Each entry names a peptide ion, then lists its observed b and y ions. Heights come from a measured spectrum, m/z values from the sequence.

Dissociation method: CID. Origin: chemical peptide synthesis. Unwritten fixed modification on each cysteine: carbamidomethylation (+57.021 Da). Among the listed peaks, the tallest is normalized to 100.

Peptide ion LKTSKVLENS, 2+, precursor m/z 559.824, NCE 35
220.093	5	y2
242.186	24	b2
343.234	4	b3
345.195	1	y6++
349.135	10	y3
385.760	1	b7++
430.266	3	b4
439.235	2	y8++
450.282	11	b8++
462.219	13	y4
503.282	13	y9++
507.303	41	b9++
657.429	13	b6
689.383	5	y6
770.513	16	b7
776.415	22	y7
877.463	100	y8
899.556	19	b8
1013.599	2	b9

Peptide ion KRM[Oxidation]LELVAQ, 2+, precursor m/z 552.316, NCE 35
218.114	31	y2
285.203	2	b2
317.182	5	y3
337.686	1	b5++
394.228	5	b6++
430.266	61	y4
432.239	2	b3
443.763	51	b7++
479.281	100	b8++
488.268	5	y8++
545.323	5	b4
674.365	15	b5
787.449	24	b6
819.428	1	y7
886.518	88	b7
957.555	60	b8
975.529	5	y8

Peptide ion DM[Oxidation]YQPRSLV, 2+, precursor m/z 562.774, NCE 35
231.170	1	y2
263.070	23	b2
404.176	1	b6++
426.133	17	b3
431.743	1	y7++
447.692	4	b7++
474.303	4	y4
504.234	51	b8++
505.260	31	y8++
554.192	60	b4
571.356	100	y5
651.244	2	b5
699.415	17	y6
807.345	4	b6
862.478	30	y7
894.377	4	b7
1007.461	5	b8

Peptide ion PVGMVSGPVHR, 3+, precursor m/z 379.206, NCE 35
156.593	1	y2++
175.119	5	y1
197.128	12	b2
254.653	31	y4++
283.164	30	y5++
312.178	12	y2
326.680	21	y6++
385.190	9	b4
411.246	10	y3
441.734	3	y8++
470.245	100	y9++
481.250	3	b10++
484.259	12	b5
508.299	22	y4
519.779	27	y10++
565.320	16	y5
571.291	4	b6
628.312	9	b7
652.353	14	y6
751.421	3	y7

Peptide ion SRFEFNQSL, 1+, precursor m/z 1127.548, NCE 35
347.193	4	y3
391.209	13	b3
461.235	5	y4
520.251	100	b4
608.304	8	y5
667.320	21	b5
737.346	5	y6
781.363	70	b6
884.415	7	y7
909.421	70	b7
996.453	77	b8
1040.516	18	y8

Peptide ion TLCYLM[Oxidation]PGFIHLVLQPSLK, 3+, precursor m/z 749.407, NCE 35
375.170	4	b3
444.282	4	y4
517.821	1	y9++
538.233	3	b4
572.340	1	y5
574.364	4	y10++
647.898	3	y11++
651.317	3	b5
676.408	1	y12++
685.424	3	y6
724.935	60	y13++
731.865	3	b12++
781.399	3	b13++
784.493	3	y7
798.352	37	b6
854.995	37	y15++
897.577	1	y8
936.526	57	y16++
1016.542	100	y17++

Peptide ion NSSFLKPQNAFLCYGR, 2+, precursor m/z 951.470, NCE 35
436.183	2	b4
549.267	4	b5
555.234	3	y4
613.293	2	y10++
668.318	4	y5
677.362	8	b6
733.882	3	y12++
807.417	3	y13++
815.387	4	y6
850.932	5	y14++
886.424	4	y7
894.448	3	y15++
902.473	2	b8
1000.467	3	y8
1128.526	2	y9
1225.578	100	y10
1347.706	2	b12
1353.673	11	y11
1466.757	2	y12

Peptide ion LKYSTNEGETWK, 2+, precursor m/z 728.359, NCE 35
242.186	10	b2
333.192	4	y2
405.250	13	b3
434.240	8	y3
482.722	1	y8++
492.282	3	b4
563.282	2	y4
593.329	3	b5
607.770	2	y10++
620.304	15	y5
655.307	13	b11++
671.817	41	y11++
707.372	7	b6
749.346	6	y6
836.415	5	b7
863.389	10	y7
893.436	1	b8
964.437	14	y8
1022.479	8	b9
1051.469	42	y9
1123.527	5	b10
1214.532	100	y10
1309.606	6	b11

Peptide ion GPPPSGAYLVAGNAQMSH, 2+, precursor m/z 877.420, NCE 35
374.149	3	y3
436.219	2	b5
493.241	2	b6
502.208	2	y4
564.278	5	b7
573.245	6	y5
687.288	4	y6
727.341	8	b8
744.309	22	y7
800.383	100	y16++
815.346	37	y8
840.425	13	b9
848.909	6	y17++
914.415	20	y9
939.493	22	b10
1010.531	15	b11
1027.499	16	y10
1067.552	3	b12
1181.595	2	b13
1190.562	17	y11
1252.632	2	b14
1261.599	5	y12
1318.621	5	y13
1380.691	3	b15
1405.653	2	y14
1502.706	15	y15
1511.731	4	b16
1598.763	6	b17
1599.758	22	y16

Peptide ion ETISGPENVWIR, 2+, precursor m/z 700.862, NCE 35
231.098	2	b2
288.203	20	y2
344.182	6	b3
408.722	1	y6++
431.214	12	b4
457.248	13	y7++
474.282	99	y3
485.759	9	y8++
488.235	5	b5
529.275	49	y9++
573.351	18	y4
585.288	3	b6
585.817	70	y10++
636.341	7	y11++
687.394	16	y5
714.330	1	b7
816.436	3	y6
828.373	4	b8
913.489	85	y7
927.442	19	b9
970.510	100	y8
1057.542	95	y9
1113.521	7	b10
1170.627	6	y10
1226.605	7	b11
1271.674	2	y11

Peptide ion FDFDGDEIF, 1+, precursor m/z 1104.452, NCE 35
525.198	2	b4
695.288	2	y6
697.246	9	b6
826.289	17	b7
842.357	3	y7
939.373	100	b8